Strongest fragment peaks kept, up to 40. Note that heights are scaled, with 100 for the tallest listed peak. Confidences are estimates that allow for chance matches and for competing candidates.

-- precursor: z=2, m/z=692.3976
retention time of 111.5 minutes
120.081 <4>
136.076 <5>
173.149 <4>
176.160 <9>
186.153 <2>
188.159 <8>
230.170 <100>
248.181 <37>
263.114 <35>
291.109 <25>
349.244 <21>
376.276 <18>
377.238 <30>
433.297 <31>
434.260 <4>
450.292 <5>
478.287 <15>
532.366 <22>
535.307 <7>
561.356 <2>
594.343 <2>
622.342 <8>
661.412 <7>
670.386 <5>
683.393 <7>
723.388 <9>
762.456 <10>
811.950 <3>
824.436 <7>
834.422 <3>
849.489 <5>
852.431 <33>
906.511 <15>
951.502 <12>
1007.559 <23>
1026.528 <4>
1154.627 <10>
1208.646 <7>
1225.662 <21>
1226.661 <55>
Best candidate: [TMT6plex]-FTGSTEVGK[TMT6plex]
Reliability: 99%
Other candidates: -
PTMs: a TMT 6/10/11-plex tag on the N-terminus and a TMT 6/10/11-plex tag on K9
Molecular formula: C56[13C]8H104N12[15N]2O19
Theoretical neutral mass: 1382.7811 Da
Precursor error: -0.3 ppm
Matched intensity: 62%
Precursor neutral mass: 1382.781 Da
Specificity: one end was not made by the enzyme
Order not shown by the fragments: none
Assignments:
intact tag 230.170
b6 852.431
y2 433.297
b1 377.238
y8 1007.559
y3 532.366
a1 349.244
y1 376.276
y7 906.511
b2 478.287
b7 951.502
y5 762.456
b5 723.388
b4 622.342
b3 535.307
a6 824.436
p-H2O++ 683.393
y4 661.412
y6 849.489
a2 450.292
imm(F) 120.081
b6-H2O 834.422
a4 594.343

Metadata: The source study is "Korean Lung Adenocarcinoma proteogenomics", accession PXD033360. Organism: Homo sapiens. Conditions of this sample: material: lung tissue; clinical group: never-smoker lung adenocarcinoma without EGFR or ALK alteration; extract: tryptic peptides, high-pH reversed-phase fraction, global proteome; fraction: 4. Peptides were generated by digestion with trypsin. Which instrument and fragmentation? Q Exactive and HCD.